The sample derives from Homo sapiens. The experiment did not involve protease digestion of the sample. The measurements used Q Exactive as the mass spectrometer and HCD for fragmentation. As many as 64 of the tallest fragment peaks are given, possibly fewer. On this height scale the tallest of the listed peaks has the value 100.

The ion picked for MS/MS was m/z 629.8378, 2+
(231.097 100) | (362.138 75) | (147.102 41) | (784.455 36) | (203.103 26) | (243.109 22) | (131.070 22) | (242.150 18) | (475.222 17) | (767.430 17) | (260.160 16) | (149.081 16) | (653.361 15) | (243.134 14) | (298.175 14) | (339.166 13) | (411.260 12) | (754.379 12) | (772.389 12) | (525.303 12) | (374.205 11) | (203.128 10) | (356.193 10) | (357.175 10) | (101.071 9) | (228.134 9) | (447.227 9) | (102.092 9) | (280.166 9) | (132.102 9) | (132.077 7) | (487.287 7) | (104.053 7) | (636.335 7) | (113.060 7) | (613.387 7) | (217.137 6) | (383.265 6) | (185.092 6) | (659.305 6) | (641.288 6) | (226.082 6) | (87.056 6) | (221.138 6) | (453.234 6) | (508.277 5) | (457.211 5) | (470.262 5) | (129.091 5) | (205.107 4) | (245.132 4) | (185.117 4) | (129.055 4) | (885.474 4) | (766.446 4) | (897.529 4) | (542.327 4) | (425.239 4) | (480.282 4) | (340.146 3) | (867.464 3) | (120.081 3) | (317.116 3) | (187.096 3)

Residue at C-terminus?
Leucine or isoleucine (L/I)

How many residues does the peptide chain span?
11 amino acid residues.

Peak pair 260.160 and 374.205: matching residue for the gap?
Spacing 114.045 -> asparagine (N), residue mass 114.043.

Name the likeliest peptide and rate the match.
TEMLPSILNQL
Match confidence: 99%

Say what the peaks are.
132.10  y1
260.16  y2
374.21  y3
487.29  y4
784.46  y7
231.10  b2
362.14  b3
475.22  b4
659.31  b6
772.39  b7
885.47  b8
242.15  y2-H2O
243.13  y2-NH3
356.19  y3-H2O
357.18  y3-NH3
470.26  y4-NH3
766.45  y7-H2O
767.43  y7-NH3
457.21  b4-H2O
754.38  b7-H2O
867.46  b8-H2O
203.10  a2
447.23  a4
185.09  PS internal
217.14  ML-CO internal
228.13  LN internal
243.11  NQ internal
245.13  ML internal
280.17  LPS-H2O internal
298.18  LPS internal
411.26  LPSI internal
525.30  PSILN internal
653.36  PSILNQ internal
87.06  Imm-N
101.07  Imm-Q
104.05  Imm-M

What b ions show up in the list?
b2, b3, b4, b6, b7 and b8.